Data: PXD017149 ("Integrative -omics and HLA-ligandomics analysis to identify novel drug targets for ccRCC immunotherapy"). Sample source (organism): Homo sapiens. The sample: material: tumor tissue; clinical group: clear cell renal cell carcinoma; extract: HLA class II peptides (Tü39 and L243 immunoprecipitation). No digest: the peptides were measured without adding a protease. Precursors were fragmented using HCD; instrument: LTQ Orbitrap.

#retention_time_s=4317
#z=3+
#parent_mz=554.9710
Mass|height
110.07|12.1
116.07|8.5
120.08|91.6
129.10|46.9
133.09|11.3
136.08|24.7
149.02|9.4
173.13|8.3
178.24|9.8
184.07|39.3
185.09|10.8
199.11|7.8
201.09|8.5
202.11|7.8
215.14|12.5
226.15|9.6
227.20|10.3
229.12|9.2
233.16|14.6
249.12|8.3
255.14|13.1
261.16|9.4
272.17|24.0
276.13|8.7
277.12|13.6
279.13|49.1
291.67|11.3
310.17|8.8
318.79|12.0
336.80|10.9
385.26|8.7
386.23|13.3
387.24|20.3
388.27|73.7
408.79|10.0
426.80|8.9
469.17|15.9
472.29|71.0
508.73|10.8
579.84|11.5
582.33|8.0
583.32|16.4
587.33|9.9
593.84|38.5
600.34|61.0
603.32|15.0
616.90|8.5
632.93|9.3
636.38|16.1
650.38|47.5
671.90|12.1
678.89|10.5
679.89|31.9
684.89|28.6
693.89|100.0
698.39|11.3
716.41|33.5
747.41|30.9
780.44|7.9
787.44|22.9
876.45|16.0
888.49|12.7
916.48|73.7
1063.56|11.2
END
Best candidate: EGRLFLAEFQSIPR (99%)
Mods: none; Share of listed intensity explained: 38%; Bond coverage: 8 of 13; Protein match: Receptor-type tyrosine-protein phosphatase C (PTPRC, P08575); Taxon: Homo sapiens; Residues whose order the peaks leave open: E1-F5, P13-R14
Assignments: y2 = 272.17, y3 = 385.26, y4 = 472.29, y5 = 600.34, y6 = 747.41, y7 = 876.45, b5 = 603.32, b6 = 716.41, b7 = 787.44, b8 = 916.48, b9 = 1063.56, y2-NH3 = 255.14, y5-H2O = 582.33, y5-NH3 = 583.32, y5-H2O++ = 291.67, b6-H2O = 698.39, a8 = 888.49, imm(F) = 120.08